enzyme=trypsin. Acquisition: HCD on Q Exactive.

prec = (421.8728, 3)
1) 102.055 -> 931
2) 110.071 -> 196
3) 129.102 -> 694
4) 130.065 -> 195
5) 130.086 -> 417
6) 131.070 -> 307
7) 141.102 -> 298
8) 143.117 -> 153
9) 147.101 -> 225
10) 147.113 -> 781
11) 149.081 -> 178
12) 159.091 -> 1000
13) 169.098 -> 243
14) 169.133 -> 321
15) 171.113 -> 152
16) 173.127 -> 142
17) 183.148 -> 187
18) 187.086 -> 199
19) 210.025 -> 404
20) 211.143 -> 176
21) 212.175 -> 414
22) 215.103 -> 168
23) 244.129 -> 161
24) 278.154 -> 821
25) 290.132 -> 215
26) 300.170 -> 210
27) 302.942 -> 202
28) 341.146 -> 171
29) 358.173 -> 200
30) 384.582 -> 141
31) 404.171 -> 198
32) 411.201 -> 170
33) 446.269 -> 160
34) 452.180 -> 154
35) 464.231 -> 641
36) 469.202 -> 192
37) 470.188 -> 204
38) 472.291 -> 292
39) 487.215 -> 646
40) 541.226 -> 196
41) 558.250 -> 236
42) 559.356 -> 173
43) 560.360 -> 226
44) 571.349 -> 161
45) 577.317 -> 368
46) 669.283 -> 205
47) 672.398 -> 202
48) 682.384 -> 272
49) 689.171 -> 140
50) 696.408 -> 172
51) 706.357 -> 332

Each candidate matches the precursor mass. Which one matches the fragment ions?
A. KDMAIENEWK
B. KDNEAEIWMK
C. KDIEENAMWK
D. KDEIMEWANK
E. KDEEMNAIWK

Best fit: B
Ion matches (b and y): 2 for A, 9 for B, 3 for C, 3 for D and 4 for E.

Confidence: high, 99%
Peak annotations: {"y1 +K": 147.113, "y2 +M": 278.154, "y3 +W": 464.231, "y4 +I": 577.317, "y5 +E": 706.357, "b2 +KD": 244.129, "b3 +N": 358.173, "b4 +E": 487.215, "b5 +A": 558.250, "y1-H2O": 129.102, "y1-NH3": 130.086, "b3-NH3": 341.146, "b4-H2O": 469.202, "b4-NH3": 470.188, "b5-NH3": 541.226, "b6-H2O": 669.283, "int(IW)": 300.170, "imm E": 102.055, "imm W": 159.091}